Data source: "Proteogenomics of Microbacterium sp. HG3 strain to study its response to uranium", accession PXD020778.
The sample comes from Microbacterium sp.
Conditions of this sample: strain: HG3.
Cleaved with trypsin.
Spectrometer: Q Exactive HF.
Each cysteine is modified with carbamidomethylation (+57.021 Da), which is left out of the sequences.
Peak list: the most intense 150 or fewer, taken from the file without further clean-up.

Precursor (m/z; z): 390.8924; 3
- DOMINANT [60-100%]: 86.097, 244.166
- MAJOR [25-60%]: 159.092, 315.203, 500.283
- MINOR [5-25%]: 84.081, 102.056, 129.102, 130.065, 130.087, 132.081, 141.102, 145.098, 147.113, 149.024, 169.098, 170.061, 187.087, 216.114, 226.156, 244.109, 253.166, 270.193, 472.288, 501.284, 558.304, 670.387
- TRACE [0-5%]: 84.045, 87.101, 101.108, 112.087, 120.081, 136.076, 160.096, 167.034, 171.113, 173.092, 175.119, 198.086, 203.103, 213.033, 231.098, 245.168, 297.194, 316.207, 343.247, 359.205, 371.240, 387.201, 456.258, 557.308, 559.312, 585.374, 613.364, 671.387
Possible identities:
1. LRTELGWAPK (0.99)
Mods: none | Formula: C54H87N15O14 | Calculated monoisotopic mass: 1169.6557 Da | Error: -0.3 ppm | Neutral mass: 1169.655 Da
Fragment matches:
ion	m/z
Imm-E-H2O	84.045
Imm-K-NH3	84.081
Imm-L/I	86.097
Imm-L/I isotope	87.101
Imm-K	101.108
Imm-E	102.056
Imm-R-NH3	112.087
y1-H2O	129.102
y1-NH3	130.087
int. AP-CO	141.102
y1	147.113
Imm-W	159.092
Imm-W isotope	160.096
int. AP	169.098
int. LG	171.113
int. TE-CO	203.103
int. GW-CO	216.114
y2-H2O	226.156
int. TE	231.098
int. GW	244.109
y2	244.166
y2 isotope	245.168
b2-NH3	253.166
b2	270.193
y3-H2O	297.194
y3	315.203
y3 isotope	316.207
a3	343.247
b3	371.240
int. RTE	387.201
a4	472.288
b4	500.283
b4 isotope	501.284
y5	558.304
y5 isotope	559.312
a5	585.374
b5	613.364
b6	670.387
b6 isotope	671.387